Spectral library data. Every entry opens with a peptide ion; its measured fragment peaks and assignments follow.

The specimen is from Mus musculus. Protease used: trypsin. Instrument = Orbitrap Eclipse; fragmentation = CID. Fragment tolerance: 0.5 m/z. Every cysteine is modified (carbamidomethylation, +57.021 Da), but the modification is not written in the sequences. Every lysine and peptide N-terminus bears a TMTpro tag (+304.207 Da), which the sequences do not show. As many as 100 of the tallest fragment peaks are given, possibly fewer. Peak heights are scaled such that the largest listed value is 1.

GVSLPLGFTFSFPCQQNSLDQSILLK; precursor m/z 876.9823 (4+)
450.37|0.030
451.38|0.489 "y_1"
452.24|0.078 "y_1 isotope"
461.42|0.029 "b_2"
538.50|0.121 "b_8²⁺"
564.70|0.365
566.42|0.042
579.90|0.121
580.68|0.062
588.83|0.093
589.41|0.052
627.48|0.044
643.48|0.033 "b_4-H2O"
653.64|0.577
660.52|0.044 "y_3-NH3"
661.39|0.156 "b_4"
662.38|0.125
663.34|0.052
677.56|0.437 "y_3"
678.65|0.130 "y_3 isotope"
688.12|0.063
693.34|0.060
697.06|0.237
705.83|0.137
706.59|0.129
721.40|0.043
732.38|0.050
739.06|0.028
749.46|0.044
761.51|0.091
766.89|0.040
769.74|0.034
770.80|1.000
779.30|0.040
779.85|0.070
790.62|0.063 "y_4"
806.48|0.063
815.53|0.049
820.36|0.145
821.01|0.046
825.41|0.032
828.51|0.036
832.52|0.163
833.34|0.108
834.19|0.040
841.41|0.045
849.44|0.041
850.86|0.107
859.22|0.038
860.19|0.058
895.34|0.030
900.12|0.135
906.19|0.096
928.63|0.088 "b_7"
931.67|0.044
937.51|0.214
938.14|0.208
942.16|0.036
943.37|0.045
944.06|0.080
952.73|0.029
965.31|0.043
965.90|0.075
966.55|0.033
974.08|0.031
974.59|0.754 "y_14²⁺"
975.22|0.546
975.77|0.246
976.48|0.047
981.48|0.506
982.35|0.052
1013.12|0.084
1019.24|0.640
1020.58|0.065
1036.53|0.082 "b_16²⁺"
1048.16|0.110 "y_15²⁺"
1048.85|0.153
1075.71|0.147 "b_8"
1076.68|0.034 "b_8 isotope"
1091.61|0.108 "y_16²⁺"
1092.28|0.048
1093.12|0.043
1137.22|0.035
1140.46|0.038
1158.50|0.081
1159.53|0.038
1165.64|0.042
1176.03|0.029
1176.61|0.038
1184.44|0.033
1253.52|0.103
1254.44|0.080
1323.90|0.032 "b_10"
1384.58|0.073
1385.64|0.082
1411.82|0.029
1497.68|0.117
1498.61|0.070
1557.82|0.092 "b_12"
1558.86|0.055 "b_12 isotope"
Estimated probability: 0.99

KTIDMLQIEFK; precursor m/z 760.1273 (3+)
419.64|0.038
451.39|0.255 "y_1"
452.38|0.057 "y_1 isotope"
460.93|0.057
468.14|0.050
476.22|0.066
509.71|0.036
533.21|0.044
533.83|0.280 "b_4²⁺"
534.39|0.099
565.43|0.071
566.03|0.055
566.82|0.044
574.45|0.081
598.42|0.311 "y_2"
599.40|0.346 "b_5²⁺"
616.04|0.135
616.91|0.042
622.16|0.067
622.78|0.103
623.44|0.094
641.97|0.091
655.99|0.419 "b_6²⁺"
664.35|0.082 "y_8²⁺"
672.21|0.120
673.14|0.123
679.14|0.049
679.90|0.120
683.64|0.047
697.01|0.045
705.47|0.038
705.93|0.064
709.49|0.053
710.97|0.043
716.44|0.059
719.99|1.000 "b_7²⁺"
724.37|0.113
726.04|0.092
727.43|0.297 "y_3"
728.55|0.050 "y_3 isotope"
729.42|0.059
736.13|0.046
737.95|0.052
745.30|0.050
746.65|0.037
748.45|0.073
749.07|0.038
750.72|0.040
776.66|0.240 "b_8²⁺"
782.89|0.052
807.36|0.051
820.31|0.049
828.85|0.044
831.74|0.040
839.52|0.069
840.94|0.994 "b_9²⁺"
848.85|0.036
857.16|0.061
911.32|0.073
914.60|0.265 "b_10²⁺"
918.34|0.038
919.10|0.038
920.43|0.257
921.42|0.154
922.52|0.103
934.34|0.045
935.45|0.067
936.49|0.072
938.37|0.041
946.53|0.040
950.83|0.061
951.67|0.104 "b_3"
952.73|0.063 "b_3 isotope"
968.57|0.160 "y_5"
990.19|0.040
994.12|0.046
1023.64|0.041
1025.34|0.091
1035.03|0.058
1049.63|0.049 "b_4-NH3"
1052.39|0.144
1053.43|0.097
1054.19|0.036
1058.81|0.071
1059.54|0.252
1060.16|0.132
1060.69|0.165
1061.27|0.342
1061.95|0.506
1062.57|0.379
1063.20|0.039
1066.52|0.052
1081.58|0.066
1130.60|0.044
1131.62|0.041
1132.43|0.047
1212.78|0.112 "y_7"
1230.71|0.050
1231.71|0.038
1310.95|0.041
Estimated probability: 0.99